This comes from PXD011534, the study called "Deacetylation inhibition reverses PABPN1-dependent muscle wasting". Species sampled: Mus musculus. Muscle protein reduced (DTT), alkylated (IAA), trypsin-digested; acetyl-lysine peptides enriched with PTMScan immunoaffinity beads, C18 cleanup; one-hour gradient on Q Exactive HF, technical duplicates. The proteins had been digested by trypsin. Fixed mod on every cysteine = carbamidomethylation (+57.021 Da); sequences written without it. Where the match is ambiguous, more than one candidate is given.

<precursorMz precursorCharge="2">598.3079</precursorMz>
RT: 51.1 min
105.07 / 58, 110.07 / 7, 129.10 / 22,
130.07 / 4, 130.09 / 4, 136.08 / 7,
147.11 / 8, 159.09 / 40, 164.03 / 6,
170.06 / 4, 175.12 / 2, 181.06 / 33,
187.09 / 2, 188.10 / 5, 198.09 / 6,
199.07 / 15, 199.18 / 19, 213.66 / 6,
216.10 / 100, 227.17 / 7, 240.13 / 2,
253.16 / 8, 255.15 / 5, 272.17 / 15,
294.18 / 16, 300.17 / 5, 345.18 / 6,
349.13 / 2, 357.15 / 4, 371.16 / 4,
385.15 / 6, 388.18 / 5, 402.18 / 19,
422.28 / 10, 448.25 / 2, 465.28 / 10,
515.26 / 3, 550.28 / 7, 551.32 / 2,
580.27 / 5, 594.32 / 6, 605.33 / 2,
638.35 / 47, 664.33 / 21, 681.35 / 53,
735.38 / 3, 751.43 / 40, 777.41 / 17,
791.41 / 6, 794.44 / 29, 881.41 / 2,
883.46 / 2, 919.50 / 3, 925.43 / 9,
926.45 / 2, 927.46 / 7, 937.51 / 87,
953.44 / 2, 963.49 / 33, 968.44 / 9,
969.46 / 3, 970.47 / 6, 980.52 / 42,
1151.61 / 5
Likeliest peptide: SQWLSEK[Carbamyl]FK (90%)
Mods: carbamylation on K7 | Molecular formula: C55H82N14O16 | Explained intensity: 52% | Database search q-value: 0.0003 | Order not fixed by the main ion series: S1-Q2
What each peak is:
105.07 / 58 = unassigned, 110.07 / 7 = unassigned, 129.10 / 22 = y1-H2O,
130.07 / 4 = unassigned, 130.09 / 4 = y1-NH3, 136.08 / 7 = unassigned,
147.11 / 8 = y1, 159.09 / 40 = W immonium, 164.03 / 6 = unassigned,
170.06 / 4 = unassigned, 175.12 / 2 = unassigned, 181.06 / 33 = unassigned,
187.09 / 2 = unassigned, 188.10 / 5 = a2, 198.09 / 6 = b2-H2O,
199.07 / 15 = b2-NH3, 199.18 / 19 = unassigned, 213.66 / 6 = unassigned,
216.10 / 100 = b2, 227.17 / 7 = unassigned, 240.13 / 2 = unassigned,
253.16 / 8 = unassigned, 255.15 / 5 = unassigned, 272.17 / 15 = internal WL-CO,
294.18 / 16 = y2, 300.17 / 5 = internal WL, 345.18 / 6 = unassigned,
349.13 / 2 = unassigned, 357.15 / 4 = unassigned, 371.16 / 4 = unassigned,
385.15 / 6 = b3-NH3, 388.18 / 5 = internal SEK[Carbamyl], 402.18 / 19 = b3,
422.28 / 10 = unassigned, 448.25 / 2 = y3-NH3, 465.28 / 10 = y3,
515.26 / 3 = b4, 550.28 / 7 = unassigned, 551.32 / 2 = unassigned,
580.27 / 5 = unassigned, 594.32 / 6 = y4, 605.33 / 2 = unassigned,
638.35 / 47 = unassigned, 664.33 / 21 = y5-NH3, 681.35 / 53 = y5,
735.38 / 3 = unassigned, 751.43 / 40 = unassigned, 777.41 / 17 = y6-NH3,
791.41 / 6 = unassigned, 794.44 / 29 = y6, 881.41 / 2 = unassigned,
883.46 / 2 = unassigned, 919.50 / 3 = unassigned, 925.43 / 9 = unassigned,
926.45 / 2 = unassigned, 927.46 / 7 = unassigned, 937.51 / 87 = unassigned,
953.44 / 2 = unassigned, 963.49 / 33 = y7-NH3, 968.44 / 9 = unassigned,
969.46 / 3 = unassigned, 970.47 / 6 = unassigned, 980.52 / 42 = y7,
1151.61 / 5 = unassigned